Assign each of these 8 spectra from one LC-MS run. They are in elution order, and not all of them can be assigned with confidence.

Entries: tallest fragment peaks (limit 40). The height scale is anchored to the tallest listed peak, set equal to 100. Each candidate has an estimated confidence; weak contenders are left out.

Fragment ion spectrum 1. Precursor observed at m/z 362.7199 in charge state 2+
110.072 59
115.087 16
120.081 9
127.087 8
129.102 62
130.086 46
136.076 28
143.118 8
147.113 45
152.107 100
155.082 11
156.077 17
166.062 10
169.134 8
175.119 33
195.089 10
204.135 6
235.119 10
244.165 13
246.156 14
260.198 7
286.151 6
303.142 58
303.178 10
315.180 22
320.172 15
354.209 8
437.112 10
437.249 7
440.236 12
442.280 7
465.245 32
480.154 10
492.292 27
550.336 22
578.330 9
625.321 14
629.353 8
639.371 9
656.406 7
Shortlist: unknown

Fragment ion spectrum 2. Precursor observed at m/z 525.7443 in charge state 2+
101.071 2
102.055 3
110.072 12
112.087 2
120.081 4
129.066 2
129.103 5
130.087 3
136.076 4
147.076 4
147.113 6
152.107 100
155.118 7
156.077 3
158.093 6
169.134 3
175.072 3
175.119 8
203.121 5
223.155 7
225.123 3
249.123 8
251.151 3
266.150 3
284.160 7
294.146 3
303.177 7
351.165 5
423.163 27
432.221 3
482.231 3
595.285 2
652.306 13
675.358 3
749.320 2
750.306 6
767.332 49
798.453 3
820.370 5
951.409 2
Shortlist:
1) VMDSNDLEK - 75%
Peak annotations: [(102.055, "E immonium"), (129.103, "y1-H2O"), (130.087, "y1-NH3"), (147.113, "y1"), (203.121, "a2"), (820.370, "y7"), (951.409, "y8")]

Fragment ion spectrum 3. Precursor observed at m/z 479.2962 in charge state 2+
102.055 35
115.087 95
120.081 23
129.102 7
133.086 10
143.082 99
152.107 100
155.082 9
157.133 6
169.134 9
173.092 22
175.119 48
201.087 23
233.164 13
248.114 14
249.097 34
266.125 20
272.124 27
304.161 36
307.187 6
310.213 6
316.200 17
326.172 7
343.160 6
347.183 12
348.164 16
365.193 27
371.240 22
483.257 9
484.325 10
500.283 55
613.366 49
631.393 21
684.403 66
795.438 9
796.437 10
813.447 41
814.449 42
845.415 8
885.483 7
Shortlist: unassigned

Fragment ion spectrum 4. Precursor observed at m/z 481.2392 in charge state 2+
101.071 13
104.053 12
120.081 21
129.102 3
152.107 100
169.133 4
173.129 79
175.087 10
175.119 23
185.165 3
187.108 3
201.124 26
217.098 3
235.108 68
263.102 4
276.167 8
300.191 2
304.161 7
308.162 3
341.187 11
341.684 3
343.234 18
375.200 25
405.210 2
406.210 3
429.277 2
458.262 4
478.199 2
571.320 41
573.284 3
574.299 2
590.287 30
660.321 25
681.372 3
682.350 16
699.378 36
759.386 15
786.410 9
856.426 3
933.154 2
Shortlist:
1) DFQK[+68.0262]AER - 95%
Bonds covered: 5 of 6
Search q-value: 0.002
Protein's organism: Escherichia coli
Peak annotations: [(101.071, "Q immonium"), (120.081, "F immonium"), (175.119, "y1"), (235.108, "a2"), (263.102, "b2"), (304.161, "y2"), (341.187, "y5-H2O^2"), (341.684, "y5-NH3^2"), (375.200, "y3"), (571.320, "y4"), (681.372, "y5-H2O"), (682.350, "y5-NH3"), (699.378, "y5")]

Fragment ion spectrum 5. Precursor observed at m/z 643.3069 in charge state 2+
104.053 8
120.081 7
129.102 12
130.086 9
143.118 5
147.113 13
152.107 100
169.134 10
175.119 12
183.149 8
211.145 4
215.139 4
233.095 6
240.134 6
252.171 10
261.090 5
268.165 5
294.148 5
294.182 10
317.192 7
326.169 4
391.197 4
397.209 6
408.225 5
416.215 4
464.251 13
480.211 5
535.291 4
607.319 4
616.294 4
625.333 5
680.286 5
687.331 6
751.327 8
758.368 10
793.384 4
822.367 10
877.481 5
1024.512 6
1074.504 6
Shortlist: no reliable match

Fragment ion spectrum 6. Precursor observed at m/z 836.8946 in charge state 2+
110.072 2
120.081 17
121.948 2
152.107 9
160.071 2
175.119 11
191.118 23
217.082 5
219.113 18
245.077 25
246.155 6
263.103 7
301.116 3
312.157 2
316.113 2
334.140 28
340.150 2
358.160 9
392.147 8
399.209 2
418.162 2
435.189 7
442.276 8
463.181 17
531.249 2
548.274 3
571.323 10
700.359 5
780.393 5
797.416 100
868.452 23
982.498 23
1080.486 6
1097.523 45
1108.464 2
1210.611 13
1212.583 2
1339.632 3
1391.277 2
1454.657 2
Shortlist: unassigned

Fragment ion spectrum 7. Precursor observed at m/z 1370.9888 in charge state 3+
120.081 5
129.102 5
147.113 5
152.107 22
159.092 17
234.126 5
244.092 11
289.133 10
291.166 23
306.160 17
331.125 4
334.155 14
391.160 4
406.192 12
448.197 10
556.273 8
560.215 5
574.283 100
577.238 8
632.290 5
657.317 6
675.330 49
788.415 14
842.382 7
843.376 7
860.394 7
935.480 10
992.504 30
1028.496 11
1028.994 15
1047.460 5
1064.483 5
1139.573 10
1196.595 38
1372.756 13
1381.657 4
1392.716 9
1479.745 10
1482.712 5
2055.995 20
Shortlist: no peptide assigned

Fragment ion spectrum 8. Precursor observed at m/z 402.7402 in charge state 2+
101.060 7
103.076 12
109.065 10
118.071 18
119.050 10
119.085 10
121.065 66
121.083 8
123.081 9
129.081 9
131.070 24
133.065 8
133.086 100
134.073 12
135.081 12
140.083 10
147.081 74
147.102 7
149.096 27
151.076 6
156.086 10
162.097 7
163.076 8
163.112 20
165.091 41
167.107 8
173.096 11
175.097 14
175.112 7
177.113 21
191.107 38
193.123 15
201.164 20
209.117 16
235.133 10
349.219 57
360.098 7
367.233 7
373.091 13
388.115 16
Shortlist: no peptide assigned

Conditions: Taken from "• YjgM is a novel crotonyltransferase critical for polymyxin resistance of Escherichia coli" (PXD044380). Species sampled: Escherichia coli. Experimental condition: material: whole-cell protein; genotype: wild type; extract: crotonyl-lysine peptide enrichment. The proteins had been digested by trypsin. Setup: Q Exactive, HCD.